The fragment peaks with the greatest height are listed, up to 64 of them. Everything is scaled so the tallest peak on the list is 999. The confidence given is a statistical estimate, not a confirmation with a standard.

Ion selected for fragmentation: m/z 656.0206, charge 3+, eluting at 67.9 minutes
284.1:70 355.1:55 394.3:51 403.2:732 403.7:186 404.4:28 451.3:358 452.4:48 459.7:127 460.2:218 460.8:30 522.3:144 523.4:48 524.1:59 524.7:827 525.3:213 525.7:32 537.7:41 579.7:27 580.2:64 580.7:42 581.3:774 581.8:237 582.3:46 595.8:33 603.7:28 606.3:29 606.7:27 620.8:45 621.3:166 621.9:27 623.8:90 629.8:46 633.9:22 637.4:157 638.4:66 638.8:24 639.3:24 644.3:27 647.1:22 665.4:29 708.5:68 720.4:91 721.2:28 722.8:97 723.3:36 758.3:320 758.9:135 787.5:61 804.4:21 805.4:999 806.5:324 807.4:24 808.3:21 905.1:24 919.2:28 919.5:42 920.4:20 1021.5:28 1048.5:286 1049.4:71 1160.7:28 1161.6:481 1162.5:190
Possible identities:
#1 [TMTpro]-DC[Carbamidomethyl]PEIELPADAK[TMTpro], firm, 99%
Modified residues: a TMTpro tag on the N-terminus, carbamidomethylation on C2 and a TMTpro tag on K12 | Chemical formula: C73[13C]14H142N16[15N]4O28S | Theoretical neutral mass: 1965.0374 Da | Intensity explained: 74% | Bond coverage: 9 of 11 | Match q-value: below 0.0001 | Order not shown by the fragments: D1-C2, P3-E4
Peak assignments:
* 451.3 = y1
* 522.3 = y2
* 637.4 = y3
* 708.5 = y4
* 805.4 = y5
* 403.2 = y5^2
* 459.7 = y6^2
* 1160.7 = y8
* 580.2 = b2
* 919.5 = b5
* 1048.5 = b6
* 1161.6 = b7
* 629.8 = b8^2
* 665.4 = b9^2
* 722.8 = b10^2
* 758.3 = b11^2
* 787.5 = y5-H2O
* 620.8 = b8-H2O^2
* 524.7 = b6^2 or y7^2
* 581.3 = b7^2 or y8^2
* 452.4 = y1+i
* 523.4 = y2+i
* 638.4 = y3+i
* 806.5 = y5+i
* 920.4 = b5+i
* 1049.4 = b6+i
* 1162.5 = b7+i

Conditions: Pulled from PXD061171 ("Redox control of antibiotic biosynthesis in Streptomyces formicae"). Biological source: Streptomyces formicae. Sample details: material: whole-cell biomass; medium: SFM agar; time: 5 days growth. Protein cleavage by trypsin. Tandem mass spectra were obtained on Orbitrap Eclipse by means of CID fragmentation. The fragment scans are low resolution (about ±0.5 m/z).